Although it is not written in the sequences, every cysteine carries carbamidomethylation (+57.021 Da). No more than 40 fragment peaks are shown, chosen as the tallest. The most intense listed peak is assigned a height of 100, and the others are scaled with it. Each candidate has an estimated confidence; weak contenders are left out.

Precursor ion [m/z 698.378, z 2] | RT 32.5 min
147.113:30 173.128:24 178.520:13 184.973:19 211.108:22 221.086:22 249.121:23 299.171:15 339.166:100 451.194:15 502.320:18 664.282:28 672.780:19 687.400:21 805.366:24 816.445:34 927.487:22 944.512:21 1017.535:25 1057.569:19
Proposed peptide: [Gln->pyro-Glu]-QVQLQESGPSLVK
Probability: 99%
Formula: C61H102N16O21 | Calculated monoisotopic mass: 1394.7405 Da | Share of listed intensity explained: 52% | Cleavages seen: 6 of 12 | Order taken from the database: Q1-V2, S7-V12
Matched peaks: y1 = 147.11; b2 = 211.11; b3 = 339.17; y7 = 687.40; y8 = 816.45; y9-17 = 927.49; y9 = 944.51; y10 = 1057.57

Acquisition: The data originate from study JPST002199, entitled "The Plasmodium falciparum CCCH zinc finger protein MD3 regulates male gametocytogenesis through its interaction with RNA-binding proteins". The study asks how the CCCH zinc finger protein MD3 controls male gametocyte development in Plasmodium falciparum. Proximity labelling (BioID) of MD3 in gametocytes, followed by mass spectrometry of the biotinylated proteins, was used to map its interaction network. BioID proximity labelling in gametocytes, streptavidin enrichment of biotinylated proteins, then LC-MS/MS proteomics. For digestion, trypsin was used. Fragmentation was done with HCD.